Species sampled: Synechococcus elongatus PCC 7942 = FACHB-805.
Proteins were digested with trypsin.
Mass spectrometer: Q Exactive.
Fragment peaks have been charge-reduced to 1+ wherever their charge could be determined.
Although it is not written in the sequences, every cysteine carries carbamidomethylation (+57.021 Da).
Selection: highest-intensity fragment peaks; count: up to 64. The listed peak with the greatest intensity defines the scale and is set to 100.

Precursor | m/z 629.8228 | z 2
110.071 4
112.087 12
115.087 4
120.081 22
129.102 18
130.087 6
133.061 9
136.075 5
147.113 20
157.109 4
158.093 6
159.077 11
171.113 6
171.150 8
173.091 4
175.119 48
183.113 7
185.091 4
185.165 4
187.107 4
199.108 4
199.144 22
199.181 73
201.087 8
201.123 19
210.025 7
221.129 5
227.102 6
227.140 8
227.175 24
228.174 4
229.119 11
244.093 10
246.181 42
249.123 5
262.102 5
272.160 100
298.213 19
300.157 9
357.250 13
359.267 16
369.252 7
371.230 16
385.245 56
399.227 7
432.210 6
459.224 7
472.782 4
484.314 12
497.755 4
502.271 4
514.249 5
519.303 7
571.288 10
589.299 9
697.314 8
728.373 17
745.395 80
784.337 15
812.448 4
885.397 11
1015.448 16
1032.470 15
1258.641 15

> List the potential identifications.
LIDGDPETSRR
Match confidence: 0.99

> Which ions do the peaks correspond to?
112.087 [imm R-NH3] | 157.109 [y(1)-H2O] | 158.093 [y(1)-NH3] | 175.119 [y(1)] | 199.181 [a(2)] | 227.175 [b(2)] | 371.230 [a(4)] | 399.227 [b(4)] | 459.224 [y(8)++] | 502.271 [y(4)-NH3] | 514.249 [b(5)] | 519.303 [y(4)] | 728.373 [y(6)-NH3] | 745.395 [y(6)] | 1015.448 [y(9)-NH3] | 1032.470 [y(9)] | 1258.641 [prec]

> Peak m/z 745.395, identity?
The ion y(6) accounts for m/z 745.395: the last 6 residues (PETSRR), charge 1+.

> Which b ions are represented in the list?
b2, b4 and b5.

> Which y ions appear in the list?
y1, y4, y6, y8 and y9.

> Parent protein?
FHA domain containing protein (Synpcc7942_0565, Q31QS2), residues 147 to 157.